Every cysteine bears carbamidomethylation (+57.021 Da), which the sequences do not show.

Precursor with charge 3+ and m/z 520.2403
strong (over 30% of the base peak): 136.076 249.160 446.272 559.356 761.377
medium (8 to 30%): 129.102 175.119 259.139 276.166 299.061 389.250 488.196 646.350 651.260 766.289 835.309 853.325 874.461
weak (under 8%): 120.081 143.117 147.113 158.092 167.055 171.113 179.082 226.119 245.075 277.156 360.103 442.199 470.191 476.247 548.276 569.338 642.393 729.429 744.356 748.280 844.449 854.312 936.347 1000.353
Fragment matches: 175.12 = y1 +R | 276.17 = y2 +T | 389.25 = y3 +I | 446.27 = y4 +G | 559.36 = y5 +L | 488.20 = b4 | 651.26 = b5 +Y | 766.29 = b6 +D | 853.33 = b7 +S | 1000.35 = b8 +M[Oxidation] | 158.09 = y1-NH3 | 259.14 = y2-NH3 | 642.39 = y6-CH4SO | 729.43 = y7-CH4SO | 844.45 = y8-CH4SO | 226.12 = b2-H2O | 470.19 = b4-H2O | 748.28 = b6-H2O | 835.31 = b7-H2O | 143.12 = LG-CO internal | 171.11 = LG internal | 245.08 = DE internal | 360.10 = DED internal | 136.08 = immonium Y
Peptide call: KDEDYDSM[Oxidation]LGITR (prob. 99%)
PTMs: oxidation on M8
Chemical formula: C64H103N17O26S
Calculated monoisotopic mass: 1557.6981 Da
Precursor error: +0.6 ppm
Matched intensity: 61%
Bond coverage: 9 of 12
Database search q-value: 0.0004
Protein match: Gamma carbonic anhydrase 2, mitochondrial (GAMMACA2, Q9C6B3)

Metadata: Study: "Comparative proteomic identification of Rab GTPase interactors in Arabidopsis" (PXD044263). The sample derives from Arabidopsis thaliana. Experimental condition: strain: Col-0; material: roots; treatment: naphthyl acetic acid; dose: 5 µM; time: 3 days after treatment (17 days growth); medium: 0.3x Murashige and Skoog, 1% sucrose, liquid; extract: anti-GFP co-immunoprecipitation of crosslinked microsomes. Enzymatic digestion was performed using trypsin. The spectra were recorded on Q Exactive.